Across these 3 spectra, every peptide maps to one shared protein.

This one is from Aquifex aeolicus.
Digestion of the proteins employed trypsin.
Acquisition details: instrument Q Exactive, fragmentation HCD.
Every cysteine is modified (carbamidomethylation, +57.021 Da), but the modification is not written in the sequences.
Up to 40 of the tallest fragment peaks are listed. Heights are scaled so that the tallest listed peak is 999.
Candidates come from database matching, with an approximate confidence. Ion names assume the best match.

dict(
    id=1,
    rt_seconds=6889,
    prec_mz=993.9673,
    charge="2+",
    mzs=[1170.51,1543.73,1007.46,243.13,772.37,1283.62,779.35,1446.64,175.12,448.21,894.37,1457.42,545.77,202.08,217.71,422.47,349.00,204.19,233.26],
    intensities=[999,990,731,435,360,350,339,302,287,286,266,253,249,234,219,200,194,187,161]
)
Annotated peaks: y1 = 175.12; y4 = 448.21; y7 = 779.35; y8 = 894.37; y9 = 1007.46; y10 = 1170.51; y11 = 1283.62; y13 = 1543.73; y13++ = 772.37; b2 = 243.13; internal-NS = 202.08
Shortlist:
  LENSPYLYLDTETTGDR | secure, 99%

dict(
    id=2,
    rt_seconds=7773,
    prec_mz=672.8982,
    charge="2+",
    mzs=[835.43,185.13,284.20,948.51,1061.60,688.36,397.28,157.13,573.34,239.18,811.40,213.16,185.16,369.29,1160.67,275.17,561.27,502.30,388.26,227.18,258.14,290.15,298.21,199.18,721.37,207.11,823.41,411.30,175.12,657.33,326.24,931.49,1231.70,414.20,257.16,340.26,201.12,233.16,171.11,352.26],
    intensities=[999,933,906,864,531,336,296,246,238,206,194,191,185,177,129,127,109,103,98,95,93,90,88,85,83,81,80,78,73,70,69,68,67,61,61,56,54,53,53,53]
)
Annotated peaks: y2 = 275.17; y3 = 388.26; y4 = 502.30; y5 = 573.34; y6 = 688.36; y7 = 835.43; y8 = 948.51; y9 = 1061.60; y10 = 1160.67; y11 = 1231.70; b2 = 185.13; b3 = 284.20; b4 = 397.28; y2-H2O = 257.16; y2-NH3 = 258.14; y8-NH3 = 931.49; a2 = 157.13; a4 = 369.29; internal-AV = 171.11; internal-VL-CO = 185.16; internal-LL-CO = 199.18; internal-VL = 213.16; internal-LL = 227.18; internal-VLL = 326.24; internal-DANL = 414.20
Shortlist:
  LAVLLFDANLQK | secure, 99%

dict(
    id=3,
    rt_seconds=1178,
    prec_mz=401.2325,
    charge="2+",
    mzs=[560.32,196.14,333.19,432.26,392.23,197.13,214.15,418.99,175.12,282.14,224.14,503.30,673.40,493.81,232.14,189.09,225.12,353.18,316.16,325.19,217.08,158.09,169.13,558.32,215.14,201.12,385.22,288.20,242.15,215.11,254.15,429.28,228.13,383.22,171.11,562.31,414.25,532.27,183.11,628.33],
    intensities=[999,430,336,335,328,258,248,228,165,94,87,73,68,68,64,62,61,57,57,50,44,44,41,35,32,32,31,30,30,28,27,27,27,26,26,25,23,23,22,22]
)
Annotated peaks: y1 = 175.12; y2 = 232.14; y3 = 333.19; y4 = 432.26; y5 = 503.30; y6 = 560.32; y7 = 673.40; b2 = 242.15; y1-NH3 = 158.09; y2-NH3 = 215.11; y3-NH3 = 316.16; y4-H2O = 414.25; b2-H2O = 224.14; b2-NH3 = 225.12; b3-NH3 = 282.14; b4-NH3 = 353.18; a2 = 214.15; parent-H2O++ = 392.23; internal-IG = 171.11; internal-VT-H2O = 183.11; internal-VT = 201.12; internal-GAV = 228.13
Shortlist:
  QIGAVTGR | secure, 99%

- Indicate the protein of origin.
  DNA polymerase I (polA, O67779).

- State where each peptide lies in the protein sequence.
  LENSPYLYLDTETTGDR (19-35), QIGAVTGR (315-322), LAVLLFDANLQK (502-513).

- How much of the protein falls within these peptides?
  6%, that is 37 of 574 residues.